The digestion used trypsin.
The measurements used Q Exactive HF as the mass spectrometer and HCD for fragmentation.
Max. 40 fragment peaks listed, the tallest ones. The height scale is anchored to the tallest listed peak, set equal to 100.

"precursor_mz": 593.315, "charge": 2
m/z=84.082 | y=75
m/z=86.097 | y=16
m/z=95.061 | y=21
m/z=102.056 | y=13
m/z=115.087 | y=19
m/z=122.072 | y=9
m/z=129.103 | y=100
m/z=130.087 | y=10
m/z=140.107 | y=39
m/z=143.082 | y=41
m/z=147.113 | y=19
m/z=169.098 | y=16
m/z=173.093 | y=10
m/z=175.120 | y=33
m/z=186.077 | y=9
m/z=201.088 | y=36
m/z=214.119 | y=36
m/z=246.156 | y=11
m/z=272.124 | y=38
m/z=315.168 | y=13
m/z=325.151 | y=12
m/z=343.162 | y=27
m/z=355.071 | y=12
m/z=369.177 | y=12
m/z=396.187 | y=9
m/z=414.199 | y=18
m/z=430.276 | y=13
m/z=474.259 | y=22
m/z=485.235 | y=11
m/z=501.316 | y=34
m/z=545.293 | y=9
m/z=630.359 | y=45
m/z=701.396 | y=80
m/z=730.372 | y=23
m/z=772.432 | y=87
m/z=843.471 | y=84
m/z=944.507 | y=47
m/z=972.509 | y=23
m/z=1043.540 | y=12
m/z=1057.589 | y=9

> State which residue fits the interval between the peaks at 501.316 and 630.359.
The gap comes to 129.043. The residue that fits is glutamate (E), residue mass 129.043.

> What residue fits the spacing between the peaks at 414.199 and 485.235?
The residue mass of alanine (A) is 71.037, which matches the gap of 71.036.

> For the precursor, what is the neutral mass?
1184.615 Da = 2 × (m/z − 1.00728).

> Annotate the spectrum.
175.120 -> y1 +R, 246.156 -> y2 +A, 430.276 -> y3 +K[+56.0262], 501.316 -> y4 +A, 630.359 -> y5 +E, 701.396 -> y6 +A, 772.432 -> y7 +A, 843.471 -> y8 +A, 972.509 -> y9 +E, 1043.540 -> y10 +A, 143.082 -> b2 +AA, 214.119 -> b3 +A, 343.162 -> b4 +E, 414.199 -> b5 +A, 485.235 -> b6 +A, 325.151 -> b4-H2O, 396.187 -> b5-H2O, 115.087 -> a2, 315.168 -> a4, 173.093 -> internal-AE-CO, 201.088 -> internal-AE, 272.124 -> internal-AAE, 102.056 -> E immonium

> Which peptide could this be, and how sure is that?
AAAEAAAEAK[+56.0262]AR
Confidence: high, 90%